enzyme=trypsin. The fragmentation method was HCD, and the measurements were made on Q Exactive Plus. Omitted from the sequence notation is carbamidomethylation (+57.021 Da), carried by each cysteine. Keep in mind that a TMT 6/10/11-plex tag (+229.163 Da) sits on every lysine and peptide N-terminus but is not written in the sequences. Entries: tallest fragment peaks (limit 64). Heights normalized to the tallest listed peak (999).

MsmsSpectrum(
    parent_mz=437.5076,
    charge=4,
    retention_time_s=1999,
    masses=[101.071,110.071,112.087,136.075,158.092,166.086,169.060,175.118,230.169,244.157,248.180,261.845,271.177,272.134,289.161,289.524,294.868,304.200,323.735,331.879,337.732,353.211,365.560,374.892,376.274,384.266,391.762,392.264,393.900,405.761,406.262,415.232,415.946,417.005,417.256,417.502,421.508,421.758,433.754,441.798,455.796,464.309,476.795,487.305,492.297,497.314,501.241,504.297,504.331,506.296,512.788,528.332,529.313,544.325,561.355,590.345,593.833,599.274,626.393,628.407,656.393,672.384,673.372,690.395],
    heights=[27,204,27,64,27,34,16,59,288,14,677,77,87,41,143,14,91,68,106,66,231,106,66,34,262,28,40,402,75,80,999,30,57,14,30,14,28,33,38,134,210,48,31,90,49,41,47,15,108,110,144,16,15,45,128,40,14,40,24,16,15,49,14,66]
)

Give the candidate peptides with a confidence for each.
SKHVM[Oxidation]EGQK
ID confidence: 0.99

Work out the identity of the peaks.
imm(Q) 101.071 | imm(H) 110.071 | whole tag 230.169 | y2-NH3++ 244.157 | b3+++ 271.177 | b4+++ 304.200 | b2++ 337.732 | b5+++ 353.211 | y1 376.274 | b3++ 406.262 | b7+++ 415.232 | p-CH4SO++++ 421.508 | p-CH4SO++++ 13C 421.758 | b4++ 455.796 | y2-NH3 487.305 | y2 504.331 | b5++ 529.313 | y3-NH3 544.325 | y3 561.355 | b6++ 593.833 | y4-H2O 672.384 | y4-NH3 673.372 | y4 690.395

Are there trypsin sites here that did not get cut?
Yes; the enzyme missed 1, after K2.

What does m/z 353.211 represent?
The peak at m/z 353.211 comes from b5+++, that is, the first 5 residues (SKHVM), charge 3+.

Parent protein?
Transcriptional regulator Kaiso (Zbtb33, Q8BN78), residues 404 to 412.